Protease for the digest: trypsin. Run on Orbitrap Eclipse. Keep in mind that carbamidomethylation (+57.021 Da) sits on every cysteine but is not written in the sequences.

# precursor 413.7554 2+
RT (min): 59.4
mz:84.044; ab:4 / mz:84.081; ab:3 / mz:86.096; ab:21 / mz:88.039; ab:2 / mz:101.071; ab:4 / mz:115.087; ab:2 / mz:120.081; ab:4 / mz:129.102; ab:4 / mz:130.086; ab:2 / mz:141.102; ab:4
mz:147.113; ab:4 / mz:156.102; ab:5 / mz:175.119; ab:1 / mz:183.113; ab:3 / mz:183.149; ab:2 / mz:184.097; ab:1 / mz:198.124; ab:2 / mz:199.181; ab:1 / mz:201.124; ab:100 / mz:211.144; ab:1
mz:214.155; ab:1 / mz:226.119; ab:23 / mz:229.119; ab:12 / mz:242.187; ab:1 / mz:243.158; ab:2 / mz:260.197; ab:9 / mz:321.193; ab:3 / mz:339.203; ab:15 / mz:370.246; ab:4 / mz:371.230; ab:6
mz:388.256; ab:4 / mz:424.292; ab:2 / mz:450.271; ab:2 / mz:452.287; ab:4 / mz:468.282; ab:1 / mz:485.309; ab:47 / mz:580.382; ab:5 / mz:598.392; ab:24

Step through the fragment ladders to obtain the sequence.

Neutral mass 825.496 Da (precursor m/z 413.7554, 2+).

y ladder, starting at 19.018 for water plus a proton, read from the C-terminus:
y1 147.113: +128.095 = K
y2 260.197: +113.084 = L/I
y3 388.256: +128.059 = Q
y4 485.309: +97.053 = P
y5 598.392: +113.083 = L/I
Gap between the last y ion and the whole peptide (MH+): 228.11 = possibly D + L/I, or E + V, or M + P

Putting the steps together: [228.11 Da]LPQLK. This is not a full sequence. L is written for L/I.

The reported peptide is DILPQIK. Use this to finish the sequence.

DI weighs 228.111, for the gap of 228.11.
The whole peptide comes to 825.496 Da, against 825.496 measured.

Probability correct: 0.99
Assignments: 201.124 = a2, 485.309 = y4, 598.392 = y5, 226.119 = int(PQ), 86.096 = L/I immonium, 339.203 = int(LPQ), 229.119 = b2, 260.197 = y2, 371.230 = y3-NH3, 129.102 = y1-H2O, 370.246 = y3-H2O, 452.287 = int(ILPQ), 84.044 = Q-NH3 immonium, 388.256 = y3, 147.113 = y1, 101.071 = Q immonium, 84.081 = K-NH3 immonium, 198.124 = int(PQ-CO), 130.086 = y1-NH3, 183.149 = int(LP-CO), 88.039 = a1, 243.158 = y4++, 211.144 = int(LP), 242.187 = y2-H2O, 468.282 = y4-NH3